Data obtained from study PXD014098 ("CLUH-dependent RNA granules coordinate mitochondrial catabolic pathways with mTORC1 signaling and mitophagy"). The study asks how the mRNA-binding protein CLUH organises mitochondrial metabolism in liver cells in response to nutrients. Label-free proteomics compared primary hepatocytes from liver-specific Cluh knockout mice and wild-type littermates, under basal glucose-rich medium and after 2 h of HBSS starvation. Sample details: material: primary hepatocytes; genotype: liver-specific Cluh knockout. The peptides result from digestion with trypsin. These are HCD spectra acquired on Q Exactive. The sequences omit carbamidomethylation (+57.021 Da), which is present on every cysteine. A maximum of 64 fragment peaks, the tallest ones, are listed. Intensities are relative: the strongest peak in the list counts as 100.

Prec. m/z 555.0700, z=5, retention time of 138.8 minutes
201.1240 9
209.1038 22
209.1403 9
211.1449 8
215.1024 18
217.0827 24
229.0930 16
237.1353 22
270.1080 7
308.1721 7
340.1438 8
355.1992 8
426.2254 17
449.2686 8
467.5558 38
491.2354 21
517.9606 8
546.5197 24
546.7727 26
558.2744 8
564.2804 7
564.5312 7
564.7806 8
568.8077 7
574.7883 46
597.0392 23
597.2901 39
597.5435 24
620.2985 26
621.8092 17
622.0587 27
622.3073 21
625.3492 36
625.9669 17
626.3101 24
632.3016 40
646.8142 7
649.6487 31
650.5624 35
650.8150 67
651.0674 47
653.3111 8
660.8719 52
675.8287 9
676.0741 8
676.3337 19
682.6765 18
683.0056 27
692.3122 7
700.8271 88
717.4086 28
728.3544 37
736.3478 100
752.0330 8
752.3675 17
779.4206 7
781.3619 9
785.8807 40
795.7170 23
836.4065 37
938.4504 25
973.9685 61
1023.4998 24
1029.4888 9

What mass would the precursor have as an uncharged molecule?
With 1.00728 as the proton mass, (m/z − 1.00728) × 5 = 2770.314 Da.

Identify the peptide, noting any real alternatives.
{"ATDVMAHVAGFTVAHDVSARDWQMR": "99%"}

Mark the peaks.
y4: 620.2985
y9++: 574.7883
y10++: 632.3016
y11++: 700.8271
y11+++: 467.5558
y12++: 736.3478
y12+++: 491.2354
y13++: 785.8807
y14++: 836.4065
y16++: 938.4504
y16+++: 625.9669
y17++: 973.9685
y17+++: 649.6487
y18++: 1023.4998
y18+++: 682.6765
y19+++: 728.3544
y20+++: 752.0330
y21+++: 795.7170
b13++: 650.8150
y11-NH3++: 692.3122
b3-H2O: 270.1080
int. TV: 201.1240
int. AH: 209.1038
int. HV-CO: 209.1403
int. DV: 215.1024
int. TD: 217.0827
int. HV: 237.1353
int. AHV: 308.1721
int. MAH: 340.1438
y18+++ isotope: 683.0056
y20+++ isotope: 752.3675

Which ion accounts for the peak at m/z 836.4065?
m/z 836.4065, ion y14++, the last 14 residues (TVAHDVSARDWQMR), charge 2+.

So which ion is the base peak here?
The peak at m/z 736.3478 belongs to y12++, i.e. the last 12 residues (AHDVSARDWQMR), charge 2+.